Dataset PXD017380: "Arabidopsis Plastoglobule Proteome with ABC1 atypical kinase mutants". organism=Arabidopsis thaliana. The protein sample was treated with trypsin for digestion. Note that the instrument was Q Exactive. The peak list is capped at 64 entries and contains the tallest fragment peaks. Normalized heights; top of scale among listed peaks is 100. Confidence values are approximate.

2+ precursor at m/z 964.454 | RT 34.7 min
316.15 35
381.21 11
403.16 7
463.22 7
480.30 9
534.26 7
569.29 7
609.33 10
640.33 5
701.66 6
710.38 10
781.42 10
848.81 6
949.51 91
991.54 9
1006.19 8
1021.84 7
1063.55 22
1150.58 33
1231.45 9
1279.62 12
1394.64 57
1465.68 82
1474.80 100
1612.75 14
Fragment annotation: 316.15 b3, 381.21 y3, 463.22 b4, 534.26 b5, 609.33 y5, 710.38 y6, 781.42 y7, 949.51 y9, 1063.55 y10, 1150.58 y11, 1279.62 y12, 1394.64 y13, 1465.68 y14, 1612.75 y15
Possible sequences:
1. SDLFADESNPAATEVAYK - firm, 99%
PTMs: none; Calculated monoisotopic mass: 1926.8847 Da; Intensity explained: 70%; Bonds covered: 11 of 17; Order taken from the database: S1-L3, P10-A11, E14-V15, A16-K18